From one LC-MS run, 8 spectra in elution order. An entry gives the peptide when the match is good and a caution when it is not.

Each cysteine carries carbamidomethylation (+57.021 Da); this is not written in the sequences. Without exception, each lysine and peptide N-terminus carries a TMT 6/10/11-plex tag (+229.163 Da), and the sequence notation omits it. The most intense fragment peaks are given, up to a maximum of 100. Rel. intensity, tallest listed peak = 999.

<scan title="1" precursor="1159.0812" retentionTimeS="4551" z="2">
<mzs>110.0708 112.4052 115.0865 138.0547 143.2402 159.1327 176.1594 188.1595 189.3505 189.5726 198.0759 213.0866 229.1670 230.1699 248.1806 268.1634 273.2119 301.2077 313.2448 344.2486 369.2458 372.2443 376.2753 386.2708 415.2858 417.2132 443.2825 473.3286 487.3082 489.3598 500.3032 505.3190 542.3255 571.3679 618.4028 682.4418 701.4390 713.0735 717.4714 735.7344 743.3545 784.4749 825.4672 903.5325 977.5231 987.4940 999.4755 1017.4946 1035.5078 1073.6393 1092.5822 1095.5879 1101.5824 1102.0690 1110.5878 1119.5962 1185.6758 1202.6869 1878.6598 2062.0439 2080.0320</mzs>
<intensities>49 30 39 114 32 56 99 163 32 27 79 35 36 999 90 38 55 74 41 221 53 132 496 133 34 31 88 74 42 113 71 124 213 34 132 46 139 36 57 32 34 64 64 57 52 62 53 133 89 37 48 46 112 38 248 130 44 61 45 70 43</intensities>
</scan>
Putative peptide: RSS[+79.9663]WSSDEGIGEVLEK - long shot or RSSWSS[+79.9663]DEGIGEVLEK - long shot or RSSWS[+79.9663]SDEGIGEVLEK - long shot or RS[+79.9663]SWSSDEGIGEVLEK - long shot
The peaks do not settle the modification site.
Organism: Homo sapiens
Assignments, taking the likeliest candidate:
230.17  whole tag
376.28  y_1
542.33  b_3-H3PO4
1017.49  b_7-H3PO4
386.27  b_1
618.40  y_3
505.32  y_2
1202.69  y_9
717.47  y_4
903.53  y_6
487.31  y_2-H2O
1073.64  y_8

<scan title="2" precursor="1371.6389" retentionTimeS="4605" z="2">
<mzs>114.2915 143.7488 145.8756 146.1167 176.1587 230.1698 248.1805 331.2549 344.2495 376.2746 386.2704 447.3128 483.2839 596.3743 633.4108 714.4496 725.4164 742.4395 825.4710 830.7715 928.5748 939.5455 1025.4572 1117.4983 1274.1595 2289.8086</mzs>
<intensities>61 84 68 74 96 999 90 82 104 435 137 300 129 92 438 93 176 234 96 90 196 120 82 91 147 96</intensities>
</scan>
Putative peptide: RNLETLPS[+79.9663]FSS[+79.9663]DEEDSVAK - long shot or RNLETLPSFS[+79.9663]S[+79.9663]DEEDSVAK - long shot or RNLETLPS[+79.9663]FS[+79.9663]SDEEDSVAK - long shot or RNLET[+79.9663]LPSFSS[+79.9663]DEEDSVAK - long shot
The peaks do not settle the modification site.
Assignments, taking the likeliest candidate:
230.17  whole tag
633.41  y_4
376.27  y_1
447.31  y_2
742.44  b_4
725.42  b_4-NH3
386.27  b_1
483.28  b_2-NH3
939.55  b_6-NH3
825.47  b_5-H2O
714.45  a_4
596.37  b_3-NH3

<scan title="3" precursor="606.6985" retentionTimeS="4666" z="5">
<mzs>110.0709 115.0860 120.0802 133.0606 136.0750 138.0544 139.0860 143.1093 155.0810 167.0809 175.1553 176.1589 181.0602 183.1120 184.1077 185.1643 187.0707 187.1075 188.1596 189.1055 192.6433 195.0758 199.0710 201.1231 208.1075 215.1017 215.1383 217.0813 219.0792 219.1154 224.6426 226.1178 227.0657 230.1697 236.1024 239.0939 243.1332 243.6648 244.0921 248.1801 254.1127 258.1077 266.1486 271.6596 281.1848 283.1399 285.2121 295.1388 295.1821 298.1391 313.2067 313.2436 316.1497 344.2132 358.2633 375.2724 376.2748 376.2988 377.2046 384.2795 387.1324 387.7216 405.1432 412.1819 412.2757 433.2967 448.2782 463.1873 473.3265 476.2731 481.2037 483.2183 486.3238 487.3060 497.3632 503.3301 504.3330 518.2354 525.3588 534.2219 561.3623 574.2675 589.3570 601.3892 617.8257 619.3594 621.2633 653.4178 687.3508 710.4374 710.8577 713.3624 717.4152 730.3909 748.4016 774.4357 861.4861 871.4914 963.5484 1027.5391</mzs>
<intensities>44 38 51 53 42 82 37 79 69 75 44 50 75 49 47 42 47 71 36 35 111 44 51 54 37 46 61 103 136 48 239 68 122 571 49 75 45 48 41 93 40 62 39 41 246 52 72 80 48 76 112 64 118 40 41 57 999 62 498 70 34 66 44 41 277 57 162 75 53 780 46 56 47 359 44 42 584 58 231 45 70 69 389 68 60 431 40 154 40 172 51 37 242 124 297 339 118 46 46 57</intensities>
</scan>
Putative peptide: M[+15.9949]VIQGPSS[+79.9663]PQGEAM[+15.9949]VTDVLEDQK - likely or M[+15.9949]VIQGPS[+79.9663]SPQGEAM[+15.9949]VTDVLEDQK - long shot
The peaks do not settle the modification site.
Organism: Homo sapiens
Assignments, taking the likeliest candidate:
376.27  y_1
476.27  b_2
504.33  y_2
230.17  whole tag
377.20  b_1
619.36  y_3
589.36  b_3
487.31  y_2-NH3
774.44  b_5
748.40  y_4
412.28  b_2-CH4SO
717.42  b_4
525.36  b_3-CH4SO
710.44  b_5-CH4SO
448.28  a_2
653.42  b_4-CH4SO
219.08  internal AM[+15.9949]
730.39  y_4-H2O
316.15  internal VTD
861.49  y_5
217.08  internal TD
298.14  internal VTD-H2O
463.19  internal M[+15.9949]VTD
187.11  internal DV-CO
561.36  a_3
155.08  internal GP
226.12  internal PQ
258.11  internal GEA
215.14  internal LE-CO
1027.54  b_8-H3PO4
483.22  internal PQGEA
201.12  internal VT
283.14  internal QGP
199.07  internal TD-H2O
183.11  internal VT-H2O
187.07  internal GE
486.32  y_2-H2O
871.49  b_6
215.10  internal DV
243.13  internal LE
405.14  internal GEAM[+15.9949]
358.26  y_1-H2O
244.09  internal DQ
412.18  internal PQGE

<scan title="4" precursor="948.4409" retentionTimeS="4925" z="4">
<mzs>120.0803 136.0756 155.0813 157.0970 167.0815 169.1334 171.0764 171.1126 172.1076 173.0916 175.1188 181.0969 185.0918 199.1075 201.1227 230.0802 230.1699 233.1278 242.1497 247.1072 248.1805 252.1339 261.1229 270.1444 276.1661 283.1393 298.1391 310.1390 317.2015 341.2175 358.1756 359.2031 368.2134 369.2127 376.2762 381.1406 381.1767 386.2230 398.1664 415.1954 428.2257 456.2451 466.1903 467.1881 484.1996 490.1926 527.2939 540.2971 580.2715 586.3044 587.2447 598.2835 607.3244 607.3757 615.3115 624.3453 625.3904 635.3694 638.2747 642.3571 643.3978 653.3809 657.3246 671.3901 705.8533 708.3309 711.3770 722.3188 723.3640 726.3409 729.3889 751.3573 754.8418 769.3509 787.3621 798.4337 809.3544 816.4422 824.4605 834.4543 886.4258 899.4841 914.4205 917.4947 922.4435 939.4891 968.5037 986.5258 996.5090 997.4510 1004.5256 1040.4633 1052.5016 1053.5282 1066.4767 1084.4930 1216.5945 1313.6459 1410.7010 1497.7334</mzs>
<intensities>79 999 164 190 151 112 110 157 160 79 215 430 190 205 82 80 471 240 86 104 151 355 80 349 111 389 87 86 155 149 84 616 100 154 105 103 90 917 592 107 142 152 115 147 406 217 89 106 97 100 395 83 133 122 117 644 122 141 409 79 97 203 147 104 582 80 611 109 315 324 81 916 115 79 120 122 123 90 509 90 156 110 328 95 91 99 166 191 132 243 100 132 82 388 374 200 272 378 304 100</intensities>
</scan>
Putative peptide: SS[+79.9663]PGLYTSPGQDSLQPTAVSPPYGGDISPVS[+79.9663]PSR - near certain
Organism: Homo sapiens
Assignments:
136.08  immonium Y
386.22  b_2-H3PO4
751.36  b_5
624.35  y_6-H3PO4
359.20  y_3
711.38  y_7-H3PO4
398.17  internal PGQD
705.85  y_14-H3PO4++
824.46  y_8-H3PO4
230.17  whole tag
181.10  internal PT-H2O
638.27  b_4
484.20  b_2
587.24  internal PPYGGD
283.14  internal PGQ
1053.53  y_11-H3PO4
1313.65  y_13-H3PO4
252.13  internal PTA-H2O
270.14  internal PTA
914.42  b_6
723.36  a_5
1410.70  y_14-H3PO4
1216.59  y_12-H3PO4
997.45  b_7-H2O
233.13  internal PY-CO
490.19  internal PYGGD
175.12  y_1
199.11  internal PT
653.38  b_5-H3PO4
1084.49  b_8-H2O
157.10  internal SP-CO
185.09  internal SP
155.08  internal PG
171.11  internal GL
886.43  a_6
317.20  b_1
369.21  internal PTAV
456.25  internal PTAVS
167.08  internal SP-H2O
657.32  y_13-H3PO4++
428.23  y_4-H3PO4
996.51  y_10-H3PO4
809.35  y_7
754.84  y_14++
466.19  b_2-H2O
722.32  y_6
415.20  internal PPYG
540.30  b_4-H3PO4
1004.53  b_8-H3PO4
1497.73  y_15-H3PO4
939.49  y_9-H3PO4
917.49  b_7-H3PO4
922.44  y_8
816.44  b_6-H3PO4
527.29  y_5-H3PO4
242.15  internal LQ
358.18  internal PPY
598.28  internal PGQDSL
201.12  internal SL
261.12  internal PY
173.09  internal TA

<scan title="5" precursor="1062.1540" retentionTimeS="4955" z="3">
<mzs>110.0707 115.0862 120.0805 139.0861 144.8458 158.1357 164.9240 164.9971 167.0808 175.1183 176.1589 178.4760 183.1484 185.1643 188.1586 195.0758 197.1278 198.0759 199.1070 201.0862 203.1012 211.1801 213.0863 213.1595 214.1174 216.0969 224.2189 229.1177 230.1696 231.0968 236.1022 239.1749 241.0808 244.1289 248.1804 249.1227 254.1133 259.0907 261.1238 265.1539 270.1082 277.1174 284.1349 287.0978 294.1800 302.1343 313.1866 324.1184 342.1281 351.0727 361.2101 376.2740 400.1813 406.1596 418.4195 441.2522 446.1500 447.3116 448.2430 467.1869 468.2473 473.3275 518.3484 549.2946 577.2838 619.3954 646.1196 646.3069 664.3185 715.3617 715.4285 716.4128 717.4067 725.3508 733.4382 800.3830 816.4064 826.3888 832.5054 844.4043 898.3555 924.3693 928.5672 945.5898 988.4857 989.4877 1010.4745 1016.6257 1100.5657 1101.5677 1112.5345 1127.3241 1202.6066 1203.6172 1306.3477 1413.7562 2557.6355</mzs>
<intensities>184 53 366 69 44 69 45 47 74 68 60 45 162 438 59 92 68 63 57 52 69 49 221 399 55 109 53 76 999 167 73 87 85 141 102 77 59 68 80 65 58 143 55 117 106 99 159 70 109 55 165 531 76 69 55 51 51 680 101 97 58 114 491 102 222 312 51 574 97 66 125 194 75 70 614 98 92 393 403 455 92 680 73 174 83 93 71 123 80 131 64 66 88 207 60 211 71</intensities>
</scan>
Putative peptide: MS[+79.9663]ESPTP[+15.9949]CSGSSFEETEALVNTAAK - likely or M[+15.9949]SES[+79.9663]PTPCSGSSFEETEALVNTAAK - long shot
The peaks do not settle the modification site.
Organism: Homo sapiens
Assignments, taking the likeliest candidate:
230.17  whole tag
447.31  y_2
924.37  b_6-H2O
733.44  y_5
646.31  b_4-H3PO4
376.27  y_1
518.35  y_3
844.40  b_6-H3PO4
832.51  y_6
120.08  immonium F
619.40  y_4
716.41  y_5-NH3
945.59  y_7
361.21  b_1
244.13  internal TAA
715.43  y_5-H2O
1016.63  y_8
302.13  internal TEA
928.57  y_7-NH3
406.16  internal FEE

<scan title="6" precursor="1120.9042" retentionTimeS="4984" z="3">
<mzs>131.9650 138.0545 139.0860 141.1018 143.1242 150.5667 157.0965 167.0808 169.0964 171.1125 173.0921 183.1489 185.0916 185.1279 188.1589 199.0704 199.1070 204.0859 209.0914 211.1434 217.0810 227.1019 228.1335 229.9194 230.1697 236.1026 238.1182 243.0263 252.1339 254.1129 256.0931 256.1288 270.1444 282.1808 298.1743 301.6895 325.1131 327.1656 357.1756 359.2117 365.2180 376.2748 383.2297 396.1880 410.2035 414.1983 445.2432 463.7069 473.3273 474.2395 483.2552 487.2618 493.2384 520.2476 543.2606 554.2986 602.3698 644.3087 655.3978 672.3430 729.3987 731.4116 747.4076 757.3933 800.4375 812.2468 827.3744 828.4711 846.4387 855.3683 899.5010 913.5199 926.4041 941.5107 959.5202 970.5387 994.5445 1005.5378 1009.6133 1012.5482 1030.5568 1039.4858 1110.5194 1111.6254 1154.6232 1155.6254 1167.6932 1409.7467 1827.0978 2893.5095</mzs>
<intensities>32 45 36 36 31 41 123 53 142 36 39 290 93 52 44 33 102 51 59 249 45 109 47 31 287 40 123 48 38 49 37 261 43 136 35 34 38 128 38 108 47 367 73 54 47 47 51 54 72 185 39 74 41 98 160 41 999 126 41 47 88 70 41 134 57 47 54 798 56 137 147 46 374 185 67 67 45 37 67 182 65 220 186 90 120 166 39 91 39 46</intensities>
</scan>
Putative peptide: EDS[+79.9663]TLALAVGSESPLATPASPSAAPEPEK - toss-up or EDST[+79.9663]LALAVGSESPLATPASPSAAPEPEK - toss-up
The peaks do not settle the modification site.
Organism: Homo sapiens
Assignments, taking the likeliest candidate:
602.37  y_3
828.47  y_5
926.40  b_6
376.27  y_1
183.15  internal PL-CO
230.17  whole tag
256.13  internal PAS
211.14  internal PL
1039.49  b_7
1110.52  b_8
474.24  b_2
941.51  b_7-H3PO4
1012.55  b_8-H3PO4
1155.63  y_9 13C
543.26  b_3-H3PO4
899.50  y_6
169.10  internal PA
855.37  b_5
282.18  internal PLA
757.39  b_5-H3PO4
327.17  internal PSAA
644.31  b_4-H3PO4
157.10  internal VG
238.12  internal PAS-H2O
1154.62  y_9
227.10  internal PE
359.21  b_1
199.11  internal TP
185.09  internal SP
1409.75  y_12
1111.63  b_9-H3PO4
383.23  internal PLAT
731.41  y_4
970.54  y_7
209.09  internal PE-H2O
827.37  a_5
167.08  internal SP-H2O
185.13  internal LA
228.13  internal AVG
217.08  internal SE
270.14  internal ATP
173.09  internal AT
357.18  internal TPAS
252.13  internal ATP-H2O
171.11  internal AV
141.10  internal PA-CO
298.17  internal SPL
301.69  y_3++
199.07  internal SE-H2O

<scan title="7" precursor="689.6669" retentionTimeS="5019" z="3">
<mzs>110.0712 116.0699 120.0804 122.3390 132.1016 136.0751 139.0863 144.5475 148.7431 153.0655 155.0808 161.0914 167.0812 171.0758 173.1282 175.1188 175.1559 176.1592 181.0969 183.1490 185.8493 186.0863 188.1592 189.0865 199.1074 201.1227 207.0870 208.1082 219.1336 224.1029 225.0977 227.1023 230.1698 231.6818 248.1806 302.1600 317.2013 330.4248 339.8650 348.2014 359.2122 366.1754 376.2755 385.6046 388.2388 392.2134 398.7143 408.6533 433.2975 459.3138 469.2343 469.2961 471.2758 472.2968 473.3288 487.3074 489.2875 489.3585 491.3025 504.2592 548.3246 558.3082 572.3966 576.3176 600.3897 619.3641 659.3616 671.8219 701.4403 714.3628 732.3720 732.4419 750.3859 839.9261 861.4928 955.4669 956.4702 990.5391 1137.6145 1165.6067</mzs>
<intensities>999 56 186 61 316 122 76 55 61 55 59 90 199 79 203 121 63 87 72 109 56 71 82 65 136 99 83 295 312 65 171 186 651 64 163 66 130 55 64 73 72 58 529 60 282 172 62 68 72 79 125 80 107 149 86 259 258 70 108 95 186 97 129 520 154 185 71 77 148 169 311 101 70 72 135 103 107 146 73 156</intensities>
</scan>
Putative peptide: SATSSSPGS[+79.9663]PLHSLETSL - toss-up or SATSSSPGS[+79.9663]PIHSLETSL - long shot or SATSSSPGSPLHS[+79.9663]LETSL - long shot or SATSSS[+79.9663]PGSPLHSLETSL - long shot
Assignments, taking the likeliest candidate:
110.07  immonium H
230.17  whole tag
576.32  b_4
132.10  y_1
219.13  y_2
732.37  b_6-H2O
388.24  b_2
489.29  b_3
548.32  a_4
317.20  b_1
471.28  b_3-H2O
201.12  y_2-H2O
558.31  b_4-H2O
348.20  internal PLH
750.39  b_6

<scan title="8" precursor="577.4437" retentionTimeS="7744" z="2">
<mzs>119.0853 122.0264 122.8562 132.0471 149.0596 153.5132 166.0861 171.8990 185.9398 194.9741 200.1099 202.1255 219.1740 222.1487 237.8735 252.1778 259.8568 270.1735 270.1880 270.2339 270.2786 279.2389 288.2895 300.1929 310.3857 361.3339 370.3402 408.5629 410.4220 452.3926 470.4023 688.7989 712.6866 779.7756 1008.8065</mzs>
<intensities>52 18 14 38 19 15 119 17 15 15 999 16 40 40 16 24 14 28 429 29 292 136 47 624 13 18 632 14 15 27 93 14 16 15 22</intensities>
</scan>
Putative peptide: not identified

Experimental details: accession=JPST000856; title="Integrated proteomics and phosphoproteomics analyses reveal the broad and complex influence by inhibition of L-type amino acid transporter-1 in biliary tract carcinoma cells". Sampled organism(s): Homo sapiens. Sample details: strain: KKU-100; material: biliary tract cancer cells; extract: IMAC phosphopeptide enrichment. Proteins were subjected to digestion with trypsin. What were the spectra measured on? Q Exactive.